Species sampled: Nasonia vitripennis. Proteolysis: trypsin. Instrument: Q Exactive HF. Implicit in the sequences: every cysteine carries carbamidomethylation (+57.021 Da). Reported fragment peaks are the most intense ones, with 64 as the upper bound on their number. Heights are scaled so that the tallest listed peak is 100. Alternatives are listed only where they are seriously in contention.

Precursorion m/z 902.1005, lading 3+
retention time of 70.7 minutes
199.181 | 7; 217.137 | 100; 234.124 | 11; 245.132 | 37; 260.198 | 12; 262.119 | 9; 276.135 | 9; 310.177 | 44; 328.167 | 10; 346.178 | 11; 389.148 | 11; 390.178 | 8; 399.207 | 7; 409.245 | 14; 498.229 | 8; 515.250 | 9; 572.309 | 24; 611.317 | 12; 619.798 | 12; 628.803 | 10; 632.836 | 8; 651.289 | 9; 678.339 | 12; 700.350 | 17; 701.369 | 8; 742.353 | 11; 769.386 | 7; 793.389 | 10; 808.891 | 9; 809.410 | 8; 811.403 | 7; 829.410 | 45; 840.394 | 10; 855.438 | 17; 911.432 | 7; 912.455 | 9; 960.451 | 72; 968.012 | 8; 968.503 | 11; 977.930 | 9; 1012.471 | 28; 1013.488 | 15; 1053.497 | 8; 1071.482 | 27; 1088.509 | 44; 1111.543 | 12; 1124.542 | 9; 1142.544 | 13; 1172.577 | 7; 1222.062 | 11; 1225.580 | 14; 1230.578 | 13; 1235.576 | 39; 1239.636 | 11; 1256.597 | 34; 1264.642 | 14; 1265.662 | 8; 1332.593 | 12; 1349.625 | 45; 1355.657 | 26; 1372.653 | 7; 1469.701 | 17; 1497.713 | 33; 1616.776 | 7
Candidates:
  MLTASTHLGTENVNFQMEQYVYK, 0.99
Precursor error: +4.6 ppm
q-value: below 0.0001
Protein's organism: Nasonia vitripennis
Precursor neutral mass: 2703.280 Da
Stretches of unproven order: M1-L2, A4-H7, T10-E11, E18-Q19, Y22-K23
Annotated peaks: 310.177 is y(2), 409.245 is y(3), 572.309 is y(4), 829.410 is y(6), 960.451 is y(7), 1088.509 is y(8), 1235.576 is y(9), 1349.625 is y(10), 1230.578 is y(21) 2+, 245.132 is b(2), 346.178 is b(3), 742.353 is b(7), 855.438 is b(8), 912.455 is b(9), 1142.544 is b(11), 1256.597 is b(12), 628.803 is b(12) 2+, 1355.657 is b(13), 678.339 is b(13) 2+, 1469.701 is b(14), 1616.776 is b(15), 808.891 is b(15) 2+, 811.403 is y(6)-H2O, 1071.482 is y(8)-NH3, 1332.593 is y(10)-NH3, 1222.062 is y(21)-NH3 2+, 328.167 is b(3)-H2O, 399.207 is b(4)-H2O, 1124.542 is b(11)-H2O, 619.798 is b(12)-H2O 2+, 217.137 is a(2), 234.124 is NF-CO internal, 262.119 is NF internal, 276.135 is FQ internal, 389.148 is QME internal, 390.178 is NFQ internal